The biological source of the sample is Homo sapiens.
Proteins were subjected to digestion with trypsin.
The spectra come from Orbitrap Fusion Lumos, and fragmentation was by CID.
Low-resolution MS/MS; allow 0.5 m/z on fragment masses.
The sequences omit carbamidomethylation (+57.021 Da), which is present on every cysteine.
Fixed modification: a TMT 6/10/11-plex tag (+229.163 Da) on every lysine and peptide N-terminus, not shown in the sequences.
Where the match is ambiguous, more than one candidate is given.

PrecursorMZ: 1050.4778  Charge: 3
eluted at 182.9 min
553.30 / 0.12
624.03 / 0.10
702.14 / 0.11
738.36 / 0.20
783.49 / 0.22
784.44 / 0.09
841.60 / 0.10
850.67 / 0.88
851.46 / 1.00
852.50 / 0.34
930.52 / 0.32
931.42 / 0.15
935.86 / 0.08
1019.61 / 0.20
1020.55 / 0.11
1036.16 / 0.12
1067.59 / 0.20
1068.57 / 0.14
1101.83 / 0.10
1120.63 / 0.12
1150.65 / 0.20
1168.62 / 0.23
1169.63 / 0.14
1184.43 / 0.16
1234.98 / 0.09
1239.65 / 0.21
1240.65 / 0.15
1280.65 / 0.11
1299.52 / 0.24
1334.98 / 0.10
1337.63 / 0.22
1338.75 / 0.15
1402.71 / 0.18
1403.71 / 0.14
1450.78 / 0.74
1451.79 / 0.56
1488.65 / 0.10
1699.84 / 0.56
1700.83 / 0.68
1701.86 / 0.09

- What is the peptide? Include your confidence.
    CSTCLPATCGLPAEYATHFTEAFCR (confident)

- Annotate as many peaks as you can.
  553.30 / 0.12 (y4)
624.03 / 0.10 (y16(3+))
702.14 / 0.11 (y11(2+))
738.36 / 0.20 (b4)
783.49 / 0.22 (y6)
784.44 / 0.09 (y6 isotope)
841.60 / 0.10 (y14-H2O(2+))
850.67 / 0.88 (y14(2+))
851.46 / 1.00 (b5)
852.50 / 0.34 (b5 isotope)
930.52 / 0.32 (y7)
931.42 / 0.15 (y7 isotope)
935.86 / 0.08 (y16(2+))
1019.61 / 0.20 (b7)
1020.55 / 0.11 (b7 isotope)
1036.16 / 0.12 (unknown)
1067.59 / 0.20 (y8)
1068.57 / 0.14 (y8 isotope)
1101.83 / 0.10 (y19(2+) or b18-H2O(2+))
1120.63 / 0.12 (b8)
1150.65 / 0.20 (unknown)
1168.62 / 0.23 (y9)
1169.63 / 0.14 (y9 isotope)
1184.43 / 0.16 (b19(2+))
1234.98 / 0.09 (b20(2+))
1239.65 / 0.21 (y10)
1240.65 / 0.15 (y10 isotope)
1280.65 / 0.11 (b9)
1299.52 / 0.24 (b21(2+))
1334.98 / 0.10 (b22(2+))
1337.63 / 0.22 (b10)
1338.75 / 0.15 (b10 isotope)
1402.71 / 0.18 (y11)
1403.71 / 0.14 (y11 isotope)
1450.78 / 0.74 (b11)
1451.79 / 0.56 (b11 isotope)
1488.65 / 0.10 (b24(2+))
1699.84 / 0.56 (y14)
1700.83 / 0.68 (y14 isotope)
1701.86 / 0.09 (unknown)

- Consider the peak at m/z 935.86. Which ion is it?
  The signal at m/z 935.86 is annotated y16(2+): the last 16 residues (GLPAEYATHFTEAFCR), charge 2+.

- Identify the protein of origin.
  Citron Rho-interacting kinase (CIT, O14578), residues 1403 to 1427.

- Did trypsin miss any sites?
  The peptide contains none.